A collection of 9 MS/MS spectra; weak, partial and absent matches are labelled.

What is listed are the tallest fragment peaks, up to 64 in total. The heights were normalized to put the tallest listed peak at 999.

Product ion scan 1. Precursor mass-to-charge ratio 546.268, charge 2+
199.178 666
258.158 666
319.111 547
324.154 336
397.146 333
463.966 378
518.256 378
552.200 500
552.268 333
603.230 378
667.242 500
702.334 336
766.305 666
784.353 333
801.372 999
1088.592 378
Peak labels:
552.200,y4+
667.242,y5+
766.305,y6+
258.158,y2-CH4SO+
801.372,y7-CH4SO+
199.178,a2+
Match: ILVVDDDM[+15.9949]R
Reliability: toss-up, 60%
Lower-ranked matches: -

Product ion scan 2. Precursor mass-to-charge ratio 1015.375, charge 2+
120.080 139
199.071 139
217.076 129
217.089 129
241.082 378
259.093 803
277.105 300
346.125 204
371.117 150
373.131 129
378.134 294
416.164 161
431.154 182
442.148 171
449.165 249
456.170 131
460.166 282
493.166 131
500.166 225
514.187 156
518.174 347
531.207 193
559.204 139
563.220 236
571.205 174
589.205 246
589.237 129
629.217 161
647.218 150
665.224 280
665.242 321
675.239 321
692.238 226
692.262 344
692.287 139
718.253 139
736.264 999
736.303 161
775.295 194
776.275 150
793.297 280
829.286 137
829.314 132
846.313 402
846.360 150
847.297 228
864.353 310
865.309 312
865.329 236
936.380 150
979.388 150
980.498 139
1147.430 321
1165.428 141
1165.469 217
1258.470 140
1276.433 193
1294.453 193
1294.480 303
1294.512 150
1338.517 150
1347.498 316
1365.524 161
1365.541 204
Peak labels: nothing assigned
Match: no confident match

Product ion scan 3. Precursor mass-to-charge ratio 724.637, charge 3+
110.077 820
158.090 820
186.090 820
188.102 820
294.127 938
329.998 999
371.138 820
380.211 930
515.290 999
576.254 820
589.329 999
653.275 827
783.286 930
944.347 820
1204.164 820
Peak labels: nothing assigned
Match: not identified

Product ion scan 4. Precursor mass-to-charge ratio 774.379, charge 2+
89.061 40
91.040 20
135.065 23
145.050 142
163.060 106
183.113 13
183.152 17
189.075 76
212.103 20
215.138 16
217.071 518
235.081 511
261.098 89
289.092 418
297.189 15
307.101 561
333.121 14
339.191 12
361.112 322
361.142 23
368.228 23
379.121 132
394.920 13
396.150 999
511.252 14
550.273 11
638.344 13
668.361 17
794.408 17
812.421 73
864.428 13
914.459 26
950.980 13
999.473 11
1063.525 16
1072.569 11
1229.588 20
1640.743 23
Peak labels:
914.459,y8+
550.273,y10++
999.473,b9+
Match: DVFSNAHEVTAETK
Reliability: toss-up, 40%
Lower-ranked matches: -

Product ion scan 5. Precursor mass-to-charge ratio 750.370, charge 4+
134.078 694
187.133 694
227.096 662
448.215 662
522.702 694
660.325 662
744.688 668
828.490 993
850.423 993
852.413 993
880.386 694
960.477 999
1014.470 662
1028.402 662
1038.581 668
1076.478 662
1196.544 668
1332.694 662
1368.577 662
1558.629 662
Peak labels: nothing assigned
Match: unidentified

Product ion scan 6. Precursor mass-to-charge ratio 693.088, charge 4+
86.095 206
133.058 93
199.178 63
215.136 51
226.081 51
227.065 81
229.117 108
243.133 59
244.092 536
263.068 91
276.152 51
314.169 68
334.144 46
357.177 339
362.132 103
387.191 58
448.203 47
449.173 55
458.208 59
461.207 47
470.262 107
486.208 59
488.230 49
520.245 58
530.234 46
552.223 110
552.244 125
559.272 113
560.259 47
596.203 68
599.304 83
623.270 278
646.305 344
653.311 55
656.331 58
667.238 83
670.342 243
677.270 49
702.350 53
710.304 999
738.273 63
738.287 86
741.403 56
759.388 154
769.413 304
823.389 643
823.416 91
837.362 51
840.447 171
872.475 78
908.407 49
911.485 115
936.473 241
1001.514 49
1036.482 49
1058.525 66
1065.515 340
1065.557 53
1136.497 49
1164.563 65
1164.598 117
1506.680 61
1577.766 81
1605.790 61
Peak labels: nothing assigned
Match: no peptide assigned

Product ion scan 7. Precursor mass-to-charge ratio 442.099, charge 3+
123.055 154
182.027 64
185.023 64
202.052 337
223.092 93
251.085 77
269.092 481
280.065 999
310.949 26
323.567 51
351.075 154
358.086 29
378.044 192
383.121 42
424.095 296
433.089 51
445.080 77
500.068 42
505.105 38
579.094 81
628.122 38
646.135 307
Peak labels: nothing assigned
Match: unknown

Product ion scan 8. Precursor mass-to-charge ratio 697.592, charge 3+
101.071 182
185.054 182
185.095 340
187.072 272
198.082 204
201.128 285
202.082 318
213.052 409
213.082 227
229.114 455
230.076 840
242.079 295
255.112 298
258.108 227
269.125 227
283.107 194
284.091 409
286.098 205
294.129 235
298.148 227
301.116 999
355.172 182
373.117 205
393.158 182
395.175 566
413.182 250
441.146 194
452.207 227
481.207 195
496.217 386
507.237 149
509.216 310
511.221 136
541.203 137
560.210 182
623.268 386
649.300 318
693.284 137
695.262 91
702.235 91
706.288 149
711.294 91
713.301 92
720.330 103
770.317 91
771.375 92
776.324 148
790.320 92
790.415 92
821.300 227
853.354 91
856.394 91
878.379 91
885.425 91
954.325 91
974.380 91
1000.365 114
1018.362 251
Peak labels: nothing assigned
Match: not identified

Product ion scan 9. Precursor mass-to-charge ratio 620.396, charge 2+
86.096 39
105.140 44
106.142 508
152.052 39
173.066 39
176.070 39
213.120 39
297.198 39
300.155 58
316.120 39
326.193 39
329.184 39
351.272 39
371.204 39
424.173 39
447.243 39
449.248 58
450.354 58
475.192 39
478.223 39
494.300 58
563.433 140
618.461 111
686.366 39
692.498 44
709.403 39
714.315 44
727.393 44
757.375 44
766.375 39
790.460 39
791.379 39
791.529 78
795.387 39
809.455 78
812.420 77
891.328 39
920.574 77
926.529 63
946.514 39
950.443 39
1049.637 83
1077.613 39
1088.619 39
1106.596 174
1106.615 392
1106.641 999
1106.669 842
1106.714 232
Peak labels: nothing assigned
Match: unidentified

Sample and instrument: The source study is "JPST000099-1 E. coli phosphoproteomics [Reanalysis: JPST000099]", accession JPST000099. Origin (species): Escherichia coli. Peptides were produced with trypsin as the protease. The instrument in this experiment was TripleTOF 5600.